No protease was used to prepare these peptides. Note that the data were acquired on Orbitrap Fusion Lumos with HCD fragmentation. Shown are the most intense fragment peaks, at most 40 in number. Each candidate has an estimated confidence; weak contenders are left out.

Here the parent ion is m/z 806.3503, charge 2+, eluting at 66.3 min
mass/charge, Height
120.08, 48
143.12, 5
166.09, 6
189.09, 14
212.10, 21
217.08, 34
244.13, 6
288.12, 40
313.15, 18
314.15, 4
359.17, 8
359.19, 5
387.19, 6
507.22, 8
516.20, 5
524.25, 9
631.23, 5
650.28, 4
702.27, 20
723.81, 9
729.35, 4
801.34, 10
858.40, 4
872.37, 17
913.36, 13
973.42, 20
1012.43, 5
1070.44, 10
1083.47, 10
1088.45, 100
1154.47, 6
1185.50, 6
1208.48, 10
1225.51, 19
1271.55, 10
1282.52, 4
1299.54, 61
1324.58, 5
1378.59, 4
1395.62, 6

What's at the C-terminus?
F (phenylalanine).

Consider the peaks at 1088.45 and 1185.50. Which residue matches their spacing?
The step is 97.05; proline (P) has residue mass 97.05 and matches it.

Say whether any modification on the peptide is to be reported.
Modifications to report: none.

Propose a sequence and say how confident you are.
SEAVADREDDPNFF - confident

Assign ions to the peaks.
Imm-F (120.08), y1 (166.09), a2 (189.09), PN internal (212.10), b2 (217.08), b3 (288.12), y2 (313.15), PNF internal (359.17), a4 (359.19), b4 (387.19), y4-17 (507.22), DRED internal (516.20), y4 (524.25), b12(2+) (650.28), b13(2+) (723.81), b7 (729.35), b8 (858.40), b9 (973.42), b10-18 (1070.44), b10 (1088.45), y9 (1154.47), b11 (1185.50), y10-17 (1208.48), y10 (1225.51), a12 (1271.55), b12-17 (1282.52), b12 (1299.54), y11 (1324.58), y12-17 (1378.59), y12 (1395.62)

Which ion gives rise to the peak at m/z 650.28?
For m/z 650.28, the assignment is b12(2+): the first 12 residues (SEAVADREDDPN), charge 2+.

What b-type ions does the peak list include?
b2, b3, b4, b7, b8, b9, b10, b11, b12 and b13.